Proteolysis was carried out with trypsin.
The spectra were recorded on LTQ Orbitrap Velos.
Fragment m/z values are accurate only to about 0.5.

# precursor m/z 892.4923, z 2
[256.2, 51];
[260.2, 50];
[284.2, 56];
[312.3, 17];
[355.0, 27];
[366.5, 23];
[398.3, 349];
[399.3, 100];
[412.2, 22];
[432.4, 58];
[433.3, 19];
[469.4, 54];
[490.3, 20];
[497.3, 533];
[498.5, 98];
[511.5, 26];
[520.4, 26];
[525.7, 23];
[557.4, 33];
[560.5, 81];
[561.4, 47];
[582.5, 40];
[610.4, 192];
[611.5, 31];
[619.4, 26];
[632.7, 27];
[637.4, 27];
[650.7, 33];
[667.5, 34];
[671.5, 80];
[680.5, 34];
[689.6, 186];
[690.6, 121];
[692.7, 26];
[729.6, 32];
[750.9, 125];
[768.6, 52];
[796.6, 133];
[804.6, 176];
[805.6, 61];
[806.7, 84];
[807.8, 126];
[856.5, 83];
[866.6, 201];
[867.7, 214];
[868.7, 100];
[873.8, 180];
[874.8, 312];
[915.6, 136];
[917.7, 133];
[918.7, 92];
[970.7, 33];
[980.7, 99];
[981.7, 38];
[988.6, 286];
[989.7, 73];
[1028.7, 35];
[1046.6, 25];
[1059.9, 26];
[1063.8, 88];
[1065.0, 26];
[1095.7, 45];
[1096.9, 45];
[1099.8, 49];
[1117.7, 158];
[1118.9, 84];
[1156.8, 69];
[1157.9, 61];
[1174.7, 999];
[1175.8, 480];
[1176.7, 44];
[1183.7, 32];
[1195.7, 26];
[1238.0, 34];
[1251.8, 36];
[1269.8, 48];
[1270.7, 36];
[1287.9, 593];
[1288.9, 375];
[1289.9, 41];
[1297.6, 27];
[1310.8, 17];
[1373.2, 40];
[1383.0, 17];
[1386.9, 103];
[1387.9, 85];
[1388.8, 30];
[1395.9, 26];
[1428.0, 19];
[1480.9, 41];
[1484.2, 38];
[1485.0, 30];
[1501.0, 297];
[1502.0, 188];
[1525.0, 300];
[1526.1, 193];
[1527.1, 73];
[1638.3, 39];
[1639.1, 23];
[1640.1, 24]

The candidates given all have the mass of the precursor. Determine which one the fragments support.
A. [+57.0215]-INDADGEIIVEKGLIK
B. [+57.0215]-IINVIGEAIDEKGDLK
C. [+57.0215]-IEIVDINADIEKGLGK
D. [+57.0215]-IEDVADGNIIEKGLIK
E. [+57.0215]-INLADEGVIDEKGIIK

[+57.0215]-IINVIGEAIDEKGDLK, option B.

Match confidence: fairly high
Identified fragments: y2 = 260.2, b3 = 398.3, b3+i = 399.3, y4 = 432.4, y4+i = 433.3, a4 = 469.4, b4 = 497.3, b4+i = 498.5, y5 = 560.5, a5 = 582.5, b5 = 610.4, b5+i = 611.5, b6 = 667.5, y6-H2O = 671.5, y6 = 689.6, y14²⁺ = 750.9, a7 = 768.6, b7 = 796.6, y7 = 804.6, y7+i = 805.6, y15²⁺ = 807.8, b8 = 867.7, b8+i = 868.7, y8 = 917.7, y8+i = 918.7, y9-H2O = 970.7, b9 = 980.7, b9+i = 981.7, y9 = 988.6, y9+i = 989.7, b10 = 1095.7, y10-H2O = 1099.8, y10 = 1117.7, y10+i = 1118.9, y11-H2O = 1156.8, y11-H2O+i = 1157.9, y11 = 1174.7, y11+i = 1175.8, y12-H2O = 1269.8, y12 = 1287.9, y12+i = 1288.9, y13 = 1386.9, y13+i = 1387.9, y14 = 1501.0, y14+i = 1502.0, b14 = 1525.0, b14+i = 1526.1